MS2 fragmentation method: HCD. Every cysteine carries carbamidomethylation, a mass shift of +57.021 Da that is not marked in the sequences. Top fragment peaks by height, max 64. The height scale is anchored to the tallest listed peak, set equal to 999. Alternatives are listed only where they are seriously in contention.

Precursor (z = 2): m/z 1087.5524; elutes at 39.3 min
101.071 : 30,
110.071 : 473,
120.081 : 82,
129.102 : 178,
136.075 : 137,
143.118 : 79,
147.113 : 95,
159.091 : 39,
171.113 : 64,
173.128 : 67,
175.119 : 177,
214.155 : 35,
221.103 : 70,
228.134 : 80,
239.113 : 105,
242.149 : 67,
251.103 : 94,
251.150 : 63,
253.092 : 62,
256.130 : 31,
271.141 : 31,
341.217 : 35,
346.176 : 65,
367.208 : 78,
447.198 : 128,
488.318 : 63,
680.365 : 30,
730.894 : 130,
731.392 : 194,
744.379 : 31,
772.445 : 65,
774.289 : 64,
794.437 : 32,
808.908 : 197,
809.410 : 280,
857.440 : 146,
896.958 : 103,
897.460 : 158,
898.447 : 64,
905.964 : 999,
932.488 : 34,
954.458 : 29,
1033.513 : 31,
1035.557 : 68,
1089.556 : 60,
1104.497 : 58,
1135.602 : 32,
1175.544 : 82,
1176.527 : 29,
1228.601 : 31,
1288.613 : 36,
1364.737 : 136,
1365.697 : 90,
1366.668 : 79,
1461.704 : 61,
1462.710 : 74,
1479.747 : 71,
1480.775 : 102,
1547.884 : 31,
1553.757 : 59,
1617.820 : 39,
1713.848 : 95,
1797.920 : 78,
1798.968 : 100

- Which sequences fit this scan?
  YSIPPHDTQYTVFHSLIR
Probability correct: 99%
Next best: none in contention

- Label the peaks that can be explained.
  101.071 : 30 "imm. Q",
110.071 : 473 "imm. H",
120.081 : 82 "imm. F",
129.102 : 178 "?",
136.075 : 137 "imm. Y",
143.118 : 79 "?",
147.113 : 95 "?",
159.091 : 39 "?",
171.113 : 64 "?",
173.128 : 67 "?",
175.119 : 177 "y1",
214.155 : 35 "?",
221.103 : 70 "?",
228.134 : 80 "?",
239.113 : 105 "?",
242.149 : 67 "?",
251.103 : 94 "b2",
251.150 : 63 "?",
253.092 : 62 "int. HD",
256.130 : 31 "?",
271.141 : 31 "?",
341.217 : 35 "?",
346.176 : 65 "b3-H2O",
367.208 : 78 "?",
447.198 : 128 "int. PPHD",
488.318 : 63 "y4",
680.365 : 30 "?",
730.894 : 130 "?",
731.392 : 194 "?",
744.379 : 31 "?",
772.445 : 65 "y6",
774.289 : 64 "?",
794.437 : 32 "?",
808.908 : 197 "y13^2+",
809.410 : 280 "y13^2+ M+1",
857.440 : 146 "y14^2+",
896.958 : 103 "y15-H2O^2+",
897.460 : 158 "y15-NH3^2+",
898.447 : 64 "?",
905.964 : 999 "y15^2+",
932.488 : 34 "?",
954.458 : 29 "?",
1033.513 : 31 "?",
1035.557 : 68 "?",
1089.556 : 60 "?",
1104.497 : 58 "?",
1135.602 : 32 "?",
1175.544 : 82 "?",
1176.527 : 29 "?",
1228.601 : 31 "?",
1288.613 : 36 "?",
1364.737 : 136 "y11",
1365.697 : 90 "?",
1366.668 : 79 "?",
1461.704 : 61 "?",
1462.710 : 74 "y12-NH3",
1479.747 : 71 "y12",
1480.775 : 102 "?",
1547.884 : 31 "?",
1553.757 : 59 "?",
1617.820 : 39 "?",
1713.848 : 95 "y14",
1797.920 : 78 "?",
1798.968 : 100 "?"

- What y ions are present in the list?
  y1, y4, y6, y11, y12, y13, y14 and y15.

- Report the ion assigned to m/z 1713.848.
  What appears at m/z 1713.848 is y14, namely the last 14 residues (PHDTQYTVFHSLIR), charge 1+.

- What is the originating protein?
  Cyclin-G-associated kinase (GAK, O14976), residues 276 to 293.